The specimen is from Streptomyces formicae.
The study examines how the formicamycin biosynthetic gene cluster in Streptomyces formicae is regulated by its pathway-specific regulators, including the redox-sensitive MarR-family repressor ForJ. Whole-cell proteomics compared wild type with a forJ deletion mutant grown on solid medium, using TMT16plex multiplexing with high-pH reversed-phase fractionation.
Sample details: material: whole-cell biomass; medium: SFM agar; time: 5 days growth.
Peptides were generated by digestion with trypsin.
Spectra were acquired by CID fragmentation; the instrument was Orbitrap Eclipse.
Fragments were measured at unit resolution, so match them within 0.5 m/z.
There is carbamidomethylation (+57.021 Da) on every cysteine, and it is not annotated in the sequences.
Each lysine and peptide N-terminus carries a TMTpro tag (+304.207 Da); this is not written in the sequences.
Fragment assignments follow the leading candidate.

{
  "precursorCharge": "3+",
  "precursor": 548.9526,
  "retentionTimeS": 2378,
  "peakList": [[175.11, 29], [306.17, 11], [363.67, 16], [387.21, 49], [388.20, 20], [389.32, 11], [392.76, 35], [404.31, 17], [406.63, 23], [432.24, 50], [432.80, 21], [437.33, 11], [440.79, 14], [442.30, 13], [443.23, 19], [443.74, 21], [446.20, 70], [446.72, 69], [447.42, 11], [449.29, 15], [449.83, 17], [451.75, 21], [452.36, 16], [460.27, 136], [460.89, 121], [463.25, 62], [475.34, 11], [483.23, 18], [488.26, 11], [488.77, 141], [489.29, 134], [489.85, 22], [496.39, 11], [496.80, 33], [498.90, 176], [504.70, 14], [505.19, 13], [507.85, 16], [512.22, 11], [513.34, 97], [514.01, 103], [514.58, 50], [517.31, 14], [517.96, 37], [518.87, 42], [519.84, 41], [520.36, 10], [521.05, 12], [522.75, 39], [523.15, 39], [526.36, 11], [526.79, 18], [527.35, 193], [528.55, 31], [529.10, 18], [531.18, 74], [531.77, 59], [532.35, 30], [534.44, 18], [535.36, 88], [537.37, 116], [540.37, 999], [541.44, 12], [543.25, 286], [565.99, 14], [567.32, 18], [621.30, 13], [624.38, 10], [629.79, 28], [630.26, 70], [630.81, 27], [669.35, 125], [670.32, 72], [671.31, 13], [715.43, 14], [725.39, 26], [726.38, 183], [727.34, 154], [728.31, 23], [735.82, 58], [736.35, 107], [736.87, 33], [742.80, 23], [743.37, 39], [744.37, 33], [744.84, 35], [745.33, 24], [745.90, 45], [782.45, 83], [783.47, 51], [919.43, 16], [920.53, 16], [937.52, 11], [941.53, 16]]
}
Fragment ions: 175.11 (y1) | 387.21 (y3) | 669.35 (y6) | 726.38 (y7) | 432.24 (y8(2+)) | 460.89 (y9(2+)) | 725.39 (b4) | 782.45 (b5) | 460.27 (b6(2+)) | 488.77 (b7(2+)) | 537.37 (b8(2+)) | 629.79 (b10(2+)) | 736.35 (b12(2+)) | 543.25 (precursor-H2O(3+)) | 670.32 (y6 M+1) | 783.47 (b5 M+1)
Match: VYGTGHGPGQPDR
Certainty: very high, 99%
Competing matches: none
Modifications: only the fixed ones
Calculated mass: 1643.8341 Da
Matched intensity: 30%
Organism: Streptomyces formicae
Residues the ladder does not order: V1-T4, G9-Q10, P11-D12